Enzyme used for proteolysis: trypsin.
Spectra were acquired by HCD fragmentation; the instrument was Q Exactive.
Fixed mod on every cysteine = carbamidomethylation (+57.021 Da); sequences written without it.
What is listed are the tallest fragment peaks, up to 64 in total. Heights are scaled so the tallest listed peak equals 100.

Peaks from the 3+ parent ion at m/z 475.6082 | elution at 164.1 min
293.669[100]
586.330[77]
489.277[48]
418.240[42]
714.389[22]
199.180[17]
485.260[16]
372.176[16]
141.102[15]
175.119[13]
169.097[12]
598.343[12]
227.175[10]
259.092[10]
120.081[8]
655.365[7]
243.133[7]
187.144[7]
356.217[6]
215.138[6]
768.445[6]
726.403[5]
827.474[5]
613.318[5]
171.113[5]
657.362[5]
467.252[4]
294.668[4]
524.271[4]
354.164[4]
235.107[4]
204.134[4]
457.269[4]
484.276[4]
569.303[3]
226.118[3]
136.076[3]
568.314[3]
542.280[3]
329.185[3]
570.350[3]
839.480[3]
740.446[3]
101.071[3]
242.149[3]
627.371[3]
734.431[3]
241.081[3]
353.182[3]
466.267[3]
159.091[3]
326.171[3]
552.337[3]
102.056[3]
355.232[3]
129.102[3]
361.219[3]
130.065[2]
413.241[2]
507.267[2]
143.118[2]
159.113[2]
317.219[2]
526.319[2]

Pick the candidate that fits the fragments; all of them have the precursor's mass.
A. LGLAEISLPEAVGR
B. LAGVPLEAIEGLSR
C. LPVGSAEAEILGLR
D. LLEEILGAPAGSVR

Choice D (LLEEILGAPAGSVR).

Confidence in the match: very high, 99%
Labelled peaks:
ion	m/z
imm(E)	102.056
internal AP-28	141.102
internal LG-28	143.118
internal AP	169.097
internal LG	171.113
y_1	175.119
a_2	199.180
internal LE-28	215.138
internal GAP	226.118
b_2	227.175
internal EE-18	241.081
internal LGA	242.149
internal LE	243.133
internal EE	259.092
y_6(2+)	293.669
y_7(2+)	329.185
internal LEE-18	354.164
internal ILGA	355.232
b_3	356.217
y_3	361.219
internal LEE	372.176
internal EILG	413.241
y_4	418.240
b_4-18	467.252
b_4	485.260
y_5	489.277
y_6-18	568.314
y_6-17	569.303
a_5	570.350
y_6	586.330
b_5	598.343
y_7	657.362
y_8	714.389
b_7	768.445
y_9	827.474
b_8	839.480